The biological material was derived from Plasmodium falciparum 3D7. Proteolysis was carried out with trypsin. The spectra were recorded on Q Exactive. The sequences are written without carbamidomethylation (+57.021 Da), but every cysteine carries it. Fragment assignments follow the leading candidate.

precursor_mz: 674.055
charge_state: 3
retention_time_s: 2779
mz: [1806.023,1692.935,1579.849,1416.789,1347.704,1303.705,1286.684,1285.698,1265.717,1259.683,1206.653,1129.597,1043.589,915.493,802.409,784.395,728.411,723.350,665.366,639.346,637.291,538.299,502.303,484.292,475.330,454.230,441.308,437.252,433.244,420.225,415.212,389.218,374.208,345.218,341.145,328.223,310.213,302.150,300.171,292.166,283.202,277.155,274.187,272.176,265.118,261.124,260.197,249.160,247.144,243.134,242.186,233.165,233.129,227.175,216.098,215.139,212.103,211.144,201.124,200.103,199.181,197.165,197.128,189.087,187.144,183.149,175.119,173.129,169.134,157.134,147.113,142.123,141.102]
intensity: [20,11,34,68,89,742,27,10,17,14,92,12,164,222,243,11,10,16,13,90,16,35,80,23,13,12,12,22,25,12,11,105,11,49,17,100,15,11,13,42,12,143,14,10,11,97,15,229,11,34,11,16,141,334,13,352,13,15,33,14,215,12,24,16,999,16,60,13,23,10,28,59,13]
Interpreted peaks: 175.12 = y1 +R, 274.19 = y2 +V, 437.25 = y3 +Y, 538.30 = y4 +T, 639.35 = y5 +T, 802.41 = y6 +Y, 915.49 = y7 +I, 1043.59 = y8 +K, 1206.65 = y9 +Y, 1303.71 = y10 +P, 1416.79 = y11 +I, 1579.85 = y12 +Y, 1692.94 = y13 +I, 1806.02 = y14 +L, 215.14 = b2 +TI, 328.22 = b3 +L, 441.31 = b4 +I, 420.23 = y3-NH3, 784.40 = y6-H2O, 1285.70 = y10-H2O, 1286.68 = y10-NH3, 197.13 = b2-H2O, 310.21 = b3-H2O, 187.14 = a2, 183.15 = int. IP-CO, 199.18 = int. IL-CO, 211.14 = int. IP, 227.18 = int. IL, 233.13 = int. PY-CO, 242.19 = int. KI, 249.16 = int. IY-CO, 261.12 = int. PY, 265.12 = int. YT, 277.16 = int. IY, 292.17 = int. YK, 374.21 = int. YIP, 389.22 = int. PYK, 502.30 = int. IPYK, 665.37 = int. PYKIY
Peptide: TILIYIPYKIYTTYVR
Confidence: very strong, 99%
Mods: none
Share of listed intensity explained: 87%
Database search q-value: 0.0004
Protein: 40S ribosomal protein S7 (PF3D7_1302800, Q8IET7)
Organism: Plasmodium falciparum
Observed mass: 2019.143 Da
Stretches of unproven order: T1-I2